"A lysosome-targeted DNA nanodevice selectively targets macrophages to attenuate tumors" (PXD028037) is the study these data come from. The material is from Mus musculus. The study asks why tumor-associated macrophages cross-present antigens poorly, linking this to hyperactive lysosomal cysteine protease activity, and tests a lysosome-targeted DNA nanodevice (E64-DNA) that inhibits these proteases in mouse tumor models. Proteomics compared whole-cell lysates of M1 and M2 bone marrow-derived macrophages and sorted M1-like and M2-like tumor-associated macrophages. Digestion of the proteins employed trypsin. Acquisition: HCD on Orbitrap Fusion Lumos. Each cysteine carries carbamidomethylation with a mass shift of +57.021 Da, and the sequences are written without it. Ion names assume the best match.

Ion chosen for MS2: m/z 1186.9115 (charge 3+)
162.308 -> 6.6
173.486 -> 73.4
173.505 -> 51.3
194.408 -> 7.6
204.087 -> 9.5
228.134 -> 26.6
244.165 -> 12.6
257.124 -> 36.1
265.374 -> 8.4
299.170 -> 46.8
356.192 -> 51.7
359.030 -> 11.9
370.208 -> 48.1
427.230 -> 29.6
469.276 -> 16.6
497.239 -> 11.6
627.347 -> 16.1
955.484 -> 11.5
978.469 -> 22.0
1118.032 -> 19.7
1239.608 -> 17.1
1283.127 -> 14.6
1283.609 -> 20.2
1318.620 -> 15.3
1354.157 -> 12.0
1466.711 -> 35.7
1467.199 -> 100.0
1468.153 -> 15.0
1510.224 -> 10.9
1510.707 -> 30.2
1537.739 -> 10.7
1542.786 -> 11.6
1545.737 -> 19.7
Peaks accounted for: {"y2 +PK": 244.165, "y8": 955.484, "y21^2": 1118.032, "y28^2": 1466.711, "y29^2 +S": 1510.224, "y30^2 +A": 1545.737, "b2 +IN": 228.134, "b3 +A": 299.170, "b4 +A": 370.208, "b5 +V": 469.276, "b7 +AS": 627.347, "y6-18^2": 356.192, "int NAA": 257.124}
First choice: INAAVASPEAASNQPEAASTHPVTTSTPEDLEQPK (fairly high, 90%)
PTMs: none
Error: +0.1 ppm
Bond coverage: 9 of 34
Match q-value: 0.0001
Measured neutral mass: 3557.713 Da
Residues the ladder does not order: I1-N2, P8-Q14, P15-T27, P28-Q33, P34-K35